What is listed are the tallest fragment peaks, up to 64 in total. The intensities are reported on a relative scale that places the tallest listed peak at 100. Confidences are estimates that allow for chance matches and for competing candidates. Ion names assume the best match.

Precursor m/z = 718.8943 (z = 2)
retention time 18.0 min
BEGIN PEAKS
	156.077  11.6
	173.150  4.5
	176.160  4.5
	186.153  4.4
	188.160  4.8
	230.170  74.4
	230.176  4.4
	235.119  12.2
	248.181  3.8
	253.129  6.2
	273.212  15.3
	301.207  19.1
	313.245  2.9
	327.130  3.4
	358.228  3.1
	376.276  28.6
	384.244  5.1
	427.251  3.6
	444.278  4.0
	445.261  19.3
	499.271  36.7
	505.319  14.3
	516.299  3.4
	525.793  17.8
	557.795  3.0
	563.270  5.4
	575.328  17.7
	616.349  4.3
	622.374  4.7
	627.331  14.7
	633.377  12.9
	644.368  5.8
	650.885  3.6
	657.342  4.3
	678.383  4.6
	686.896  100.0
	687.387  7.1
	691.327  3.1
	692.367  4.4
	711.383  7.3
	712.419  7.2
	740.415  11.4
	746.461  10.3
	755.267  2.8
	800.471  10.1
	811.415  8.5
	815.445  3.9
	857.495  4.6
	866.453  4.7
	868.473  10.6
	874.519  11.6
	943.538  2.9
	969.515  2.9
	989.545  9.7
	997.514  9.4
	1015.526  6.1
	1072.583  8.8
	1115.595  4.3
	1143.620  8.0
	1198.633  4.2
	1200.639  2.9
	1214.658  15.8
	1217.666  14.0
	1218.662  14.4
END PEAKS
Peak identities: y1 (376.276); y2 (505.319); y3 (633.377); y4 (746.461); y5 (874.519); y6 (989.545); b1 (301.207); b3 (563.270); b4 (691.327); y3-NH3 (616.349); y5-NH3 (857.495); y7-CH4SO (1072.583); b2-CH4SO (384.244); b3-CH4SO (499.271); b4-CH4SO (627.331); b5-CH4SO (740.415); b6-CH4SO (868.473); b7-CH4SO (997.514); a1 (273.212); prec-CH4SO^2 (686.896); intact tag (230.170)
Assignment: (tmt)-AM(ox)DQLQEK(tmt) (confidence 99%)
Cleavages seen: 7 of 7
Protein: Pleckstrin homology-like domain family B member 1 (Phldb1, Q63312)
Position in protein: 269-276
Taxon: Rattus norvegicus
Neutral mass: 1435.774 Da
Order not fixed by the main ion series: none

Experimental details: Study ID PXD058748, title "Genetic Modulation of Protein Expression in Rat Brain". The sample originates from Rattus norvegicus. Sample conditions: material: whole brain. Peptides were generated by digestion with trypsin. Precursors were fragmented using HCD; instrument: Orbitrap Fusion.